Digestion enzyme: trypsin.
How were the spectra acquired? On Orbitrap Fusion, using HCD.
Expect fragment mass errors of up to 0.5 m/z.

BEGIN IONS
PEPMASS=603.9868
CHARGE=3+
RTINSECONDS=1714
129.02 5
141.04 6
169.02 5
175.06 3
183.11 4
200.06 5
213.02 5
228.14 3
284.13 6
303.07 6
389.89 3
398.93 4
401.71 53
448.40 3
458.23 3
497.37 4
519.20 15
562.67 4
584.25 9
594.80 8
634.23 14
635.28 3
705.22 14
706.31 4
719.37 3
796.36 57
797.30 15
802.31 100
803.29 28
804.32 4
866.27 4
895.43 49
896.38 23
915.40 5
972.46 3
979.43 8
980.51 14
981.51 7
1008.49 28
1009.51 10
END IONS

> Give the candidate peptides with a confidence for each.
RIVQSPDVIPADSEAGR 99%

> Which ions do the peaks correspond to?
y1 175.06, y3 303.07, y5 519.20, y6 634.23, y7 705.22, y8 802.31, y8 2+ 401.71, y9 915.40, y9 2+ 458.23, b4 497.37, b5 584.25, b7 796.36, b8 895.43, b8 2+ 448.40, b9 1008.49, a1 129.02, a9 980.51, y6 isotope 635.28, y7 isotope 706.31, b7 isotope 797.30, y8 isotope 803.29, b8 isotope 896.38, b9 isotope 1009.51